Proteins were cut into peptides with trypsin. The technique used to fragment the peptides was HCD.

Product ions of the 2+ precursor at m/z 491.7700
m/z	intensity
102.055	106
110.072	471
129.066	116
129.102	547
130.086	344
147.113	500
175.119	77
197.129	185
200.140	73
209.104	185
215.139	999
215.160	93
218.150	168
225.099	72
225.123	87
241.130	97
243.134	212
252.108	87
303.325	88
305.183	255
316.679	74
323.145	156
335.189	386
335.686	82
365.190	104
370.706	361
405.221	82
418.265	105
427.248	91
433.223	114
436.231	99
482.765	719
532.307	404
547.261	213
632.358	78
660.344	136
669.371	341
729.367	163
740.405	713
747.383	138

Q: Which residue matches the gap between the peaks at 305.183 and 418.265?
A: A difference of 113.082 is observed; it matches leucine or isoleucine (L/I), residue mass 113.084.

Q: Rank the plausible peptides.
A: EIAHNISAK 0.99

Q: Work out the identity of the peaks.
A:
- 102.055: a1
- 110.072: immonium H
- 129.102: y1-H2O
- 130.086: y1-NH3
- 147.113: y1
- 200.140: y2-H2O
- 209.104: int(AH)
- 215.139: a2
- 218.150: y2
- 225.123: b2-H2O
- 243.134: b2
- 252.108: int(HN)
- 305.183: y3
- 323.145: int(AHN)
- 335.189: y6++
- 365.190: int(HNI)
- 370.706: y7++
- 418.265: y4
- 427.248: y8++
- 433.223: b4-H2O
- 436.231: int(IAHN)
- 482.765: prec-H2O++
- 532.307: y5
- 547.261: b5-H2O
- 660.344: b6-H2O
- 669.371: y6
- 740.405: y7
- 747.383: b7-H2O

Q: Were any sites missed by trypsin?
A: Count: 0.

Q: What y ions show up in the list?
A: y1, y2, y3, y4, y5, y6, y7 and y8.